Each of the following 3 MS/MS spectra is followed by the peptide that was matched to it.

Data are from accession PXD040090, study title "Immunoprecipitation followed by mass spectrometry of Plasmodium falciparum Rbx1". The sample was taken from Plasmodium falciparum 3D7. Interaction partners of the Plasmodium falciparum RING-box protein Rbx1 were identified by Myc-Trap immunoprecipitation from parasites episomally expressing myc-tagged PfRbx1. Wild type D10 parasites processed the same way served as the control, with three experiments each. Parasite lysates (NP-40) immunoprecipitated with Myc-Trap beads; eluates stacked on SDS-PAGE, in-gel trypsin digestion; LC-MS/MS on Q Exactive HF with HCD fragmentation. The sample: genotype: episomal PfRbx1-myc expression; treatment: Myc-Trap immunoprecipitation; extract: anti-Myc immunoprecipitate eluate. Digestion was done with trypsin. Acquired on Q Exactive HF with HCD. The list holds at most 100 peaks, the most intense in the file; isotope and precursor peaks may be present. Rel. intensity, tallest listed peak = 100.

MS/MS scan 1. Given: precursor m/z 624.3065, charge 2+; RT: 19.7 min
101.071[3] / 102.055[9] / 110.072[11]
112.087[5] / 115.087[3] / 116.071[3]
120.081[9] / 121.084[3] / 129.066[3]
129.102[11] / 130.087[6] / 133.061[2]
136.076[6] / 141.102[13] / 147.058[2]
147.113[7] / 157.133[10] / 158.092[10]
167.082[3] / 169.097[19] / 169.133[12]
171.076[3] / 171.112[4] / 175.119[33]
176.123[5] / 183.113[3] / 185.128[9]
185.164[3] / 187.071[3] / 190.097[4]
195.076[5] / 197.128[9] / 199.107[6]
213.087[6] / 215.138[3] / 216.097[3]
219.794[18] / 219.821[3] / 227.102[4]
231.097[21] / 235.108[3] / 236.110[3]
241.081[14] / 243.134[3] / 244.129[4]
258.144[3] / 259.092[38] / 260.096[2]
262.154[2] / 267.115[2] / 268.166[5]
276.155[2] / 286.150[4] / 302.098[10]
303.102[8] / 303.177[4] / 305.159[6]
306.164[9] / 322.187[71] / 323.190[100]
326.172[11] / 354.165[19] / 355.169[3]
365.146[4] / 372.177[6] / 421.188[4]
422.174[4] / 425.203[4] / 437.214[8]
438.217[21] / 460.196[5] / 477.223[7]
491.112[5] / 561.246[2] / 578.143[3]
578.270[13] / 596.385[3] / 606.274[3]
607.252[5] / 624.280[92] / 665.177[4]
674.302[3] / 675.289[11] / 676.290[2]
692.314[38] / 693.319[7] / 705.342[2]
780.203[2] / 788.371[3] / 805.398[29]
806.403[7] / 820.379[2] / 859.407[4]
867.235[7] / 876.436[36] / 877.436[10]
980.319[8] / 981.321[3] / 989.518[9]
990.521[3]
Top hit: EEIALNTC[+71.0371]QR - fairly confident, 90%
Molecular formula: C50H86N16O19S
Source protein: Vesicle-fusing ATPase (PF3D7_0303000, O77313)
Measured neutral mass: 1246.598 Da
Matched peaks: 101.071 imm Q, 102.055 a1, 112.087 imm R-NH3, 158.092 y1-NH3, 175.119 y1, 176.123 y1 iso1, 231.097 a2, 241.081 b2-H2O, 259.092 b2, 260.096 b2 iso1, 286.150 y2-NH3, 303.177 y2, 354.165 b3-H2O, 355.169 b3-H2O iso1, 372.177 b3, 425.203 b4-H2O, 460.196 y3-NH3, 477.223 y3, 561.246 y4-NH3, 578.270 y4, 674.302 y5-H2O, 675.289 y5-NH3, 676.290 y5-NH3 iso1, 692.314 y5, 693.319 y5 iso1, 788.371 y6-NH3, 805.398 y6, 806.403 y6 iso1, 859.407 y7-NH3, 876.436 y7, 877.436 y7 iso1, 989.518 y8, 990.521 y8 iso1

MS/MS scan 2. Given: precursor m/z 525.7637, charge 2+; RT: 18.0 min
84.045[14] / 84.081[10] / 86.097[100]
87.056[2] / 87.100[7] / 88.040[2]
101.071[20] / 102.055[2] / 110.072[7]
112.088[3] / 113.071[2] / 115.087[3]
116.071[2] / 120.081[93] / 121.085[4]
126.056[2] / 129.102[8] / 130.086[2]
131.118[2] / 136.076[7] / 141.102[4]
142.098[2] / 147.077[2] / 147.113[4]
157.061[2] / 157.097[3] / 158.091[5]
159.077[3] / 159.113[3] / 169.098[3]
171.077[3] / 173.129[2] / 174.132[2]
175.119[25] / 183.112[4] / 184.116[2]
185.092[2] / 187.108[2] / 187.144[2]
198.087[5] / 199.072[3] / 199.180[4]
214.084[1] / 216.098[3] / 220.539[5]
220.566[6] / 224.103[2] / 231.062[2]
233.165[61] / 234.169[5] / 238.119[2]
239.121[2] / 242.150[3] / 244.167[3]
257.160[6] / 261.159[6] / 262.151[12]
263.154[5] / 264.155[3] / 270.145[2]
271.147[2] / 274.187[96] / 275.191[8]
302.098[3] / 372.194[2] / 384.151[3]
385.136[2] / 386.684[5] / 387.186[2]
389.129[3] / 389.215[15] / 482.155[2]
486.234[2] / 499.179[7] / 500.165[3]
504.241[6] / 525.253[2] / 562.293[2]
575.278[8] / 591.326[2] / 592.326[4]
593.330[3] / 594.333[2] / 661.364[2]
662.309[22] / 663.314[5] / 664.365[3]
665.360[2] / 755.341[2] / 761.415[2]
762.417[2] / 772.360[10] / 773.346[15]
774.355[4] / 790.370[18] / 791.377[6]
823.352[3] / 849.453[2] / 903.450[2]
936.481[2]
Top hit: FIQSADDVR - confident, 99%
Molecular formula: C45H71N13O16
Source protein: Pyruvate kinase (PF3D7_0626800, C6KTA4)
Measured neutral mass: 1049.513 Da
Matched peaks: 84.045 imm Q-NH3, 86.097 imm L/I, 87.100 imm L/I iso1, 88.040 imm D, 101.071 imm Q, 112.088 imm R-NH3, 120.081 imm F, 121.085 imm F iso1, 158.091 y1-NH3, 159.077 int. SA, 175.119 y1, 198.087 int. QS-H2O, 216.098 int. QS, 231.062 int. DD, 233.165 a2, 234.169 a2 iso1, 242.150 int. IQ, 257.160 y2-NH3, 261.159 b2, 274.187 y2, 275.191 y2 iso1, 302.098 int. ADD, 372.194 b3-NH3, 386.684 y7-H2O(2+), 387.186 y7-H2O(2+) iso1, 389.129 int. SADD, 389.215 b3, 486.234 y4-H2O, 504.241 y4, 575.278 y5, 662.309 b6, 663.314 b6 iso1, 772.360 y7-H2O, 773.346 y7-NH3, 774.355 y7-NH3 iso1, 790.370 y7, 791.377 y7 iso1, 903.450 y8

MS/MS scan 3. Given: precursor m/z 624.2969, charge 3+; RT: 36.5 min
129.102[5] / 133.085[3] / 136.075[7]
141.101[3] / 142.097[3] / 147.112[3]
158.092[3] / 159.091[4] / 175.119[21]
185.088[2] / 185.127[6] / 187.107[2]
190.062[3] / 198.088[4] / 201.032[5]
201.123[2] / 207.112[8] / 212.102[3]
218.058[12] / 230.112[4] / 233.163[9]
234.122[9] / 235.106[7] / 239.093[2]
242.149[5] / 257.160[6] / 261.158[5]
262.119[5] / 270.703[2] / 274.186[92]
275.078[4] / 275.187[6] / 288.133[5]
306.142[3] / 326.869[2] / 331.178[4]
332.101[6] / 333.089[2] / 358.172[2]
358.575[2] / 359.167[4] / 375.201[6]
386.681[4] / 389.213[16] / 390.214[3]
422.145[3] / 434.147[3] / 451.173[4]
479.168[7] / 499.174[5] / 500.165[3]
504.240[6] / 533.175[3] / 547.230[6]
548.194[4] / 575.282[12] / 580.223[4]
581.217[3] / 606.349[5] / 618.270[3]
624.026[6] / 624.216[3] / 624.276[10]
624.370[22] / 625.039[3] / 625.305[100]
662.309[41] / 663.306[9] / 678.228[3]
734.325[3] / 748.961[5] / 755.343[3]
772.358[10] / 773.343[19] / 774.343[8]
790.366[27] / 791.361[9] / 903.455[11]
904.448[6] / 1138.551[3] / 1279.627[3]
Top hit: GC[+57.0215]NFIAASFIQSADDVR - confident, 99%
Molecular formula: C80H123N23O27S
Source protein: Pyruvate kinase (PF3D7_0626800, C6KTA4)
Measured neutral mass: 1869.869 Da
Matched peaks: 158.092 y1-NH3, 175.119 y1, 185.127 int. IA, 190.062 a2, 207.112 int. SF-CO, 212.102 int. AAS-H2O, 218.058 b2, 230.112 int. AAS, 233.163 int. FI-CO, 234.122 int. NF-CO, 235.106 int. SF, 242.149 int. IQ, 257.160 y2-NH3, 261.158 int. FI, 262.119 int. NF, 274.186 y2, 275.078 int. C[+57.0215]N, 275.187 y2 iso1, 288.133 int. ASF-H2O, 306.142 int. ASF, 332.101 b3, 375.201 int. NFI, 386.681 y7-H2O(2+), 389.213 y3, 390.214 y3 iso1, 422.145 int. C[+57.0215]NF, 451.173 a4, 479.168 b4, 504.240 y4, 575.282 y5, 662.309 y6, 663.306 y6 iso1, 734.325 b7, 772.358 y7-H2O, 773.343 y7-NH3, 774.343 y7-NH3 iso1, 790.366 y7, 903.455 y8, 1279.627 y12